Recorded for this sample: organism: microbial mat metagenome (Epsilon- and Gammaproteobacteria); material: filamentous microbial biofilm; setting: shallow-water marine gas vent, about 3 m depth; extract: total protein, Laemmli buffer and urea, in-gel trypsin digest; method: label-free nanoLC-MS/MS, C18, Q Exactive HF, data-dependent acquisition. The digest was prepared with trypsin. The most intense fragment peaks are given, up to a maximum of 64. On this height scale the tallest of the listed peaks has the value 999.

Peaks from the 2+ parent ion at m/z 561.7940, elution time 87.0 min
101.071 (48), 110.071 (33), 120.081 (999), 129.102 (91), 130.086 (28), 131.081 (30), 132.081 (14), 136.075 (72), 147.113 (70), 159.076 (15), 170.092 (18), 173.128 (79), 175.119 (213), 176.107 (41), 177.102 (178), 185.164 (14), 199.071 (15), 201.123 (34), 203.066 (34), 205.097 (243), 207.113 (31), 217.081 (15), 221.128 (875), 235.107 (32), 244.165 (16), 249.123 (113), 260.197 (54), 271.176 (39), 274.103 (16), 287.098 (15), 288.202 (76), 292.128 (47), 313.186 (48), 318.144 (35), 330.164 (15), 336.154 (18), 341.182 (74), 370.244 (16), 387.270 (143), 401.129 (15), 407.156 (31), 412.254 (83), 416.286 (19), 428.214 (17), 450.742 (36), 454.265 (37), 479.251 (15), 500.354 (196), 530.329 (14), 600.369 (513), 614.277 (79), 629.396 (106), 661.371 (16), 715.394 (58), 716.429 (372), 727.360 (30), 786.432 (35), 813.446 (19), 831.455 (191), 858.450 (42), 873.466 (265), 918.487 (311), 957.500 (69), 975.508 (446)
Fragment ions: 175.119 is y1, 288.202 is y2, 387.270 is y3, 500.354 is y4, 629.396 is y5, 716.429 is y6, 831.455 is y7, 918.487 is y8, 975.508 is y9, 205.097 is b2, 292.128 is b3, 407.156 is b4, 271.176 is y2-NH3, 370.244 is y3-NH3, 813.446 is y7-H2O, 450.742 is y8-H2O^2+, 957.500 is y9-H2O, 479.251 is y9-H2O^2+, 177.102 is a2, 199.071 is int SE-H2O, 203.066 is int SD, 217.081 is int SE, 330.164 is int SEI, 120.081 is imm. F
Putative peptide: FGSDSEIVIR, low; FGSDSELVIR, low
Observed mass: 1121.573 Da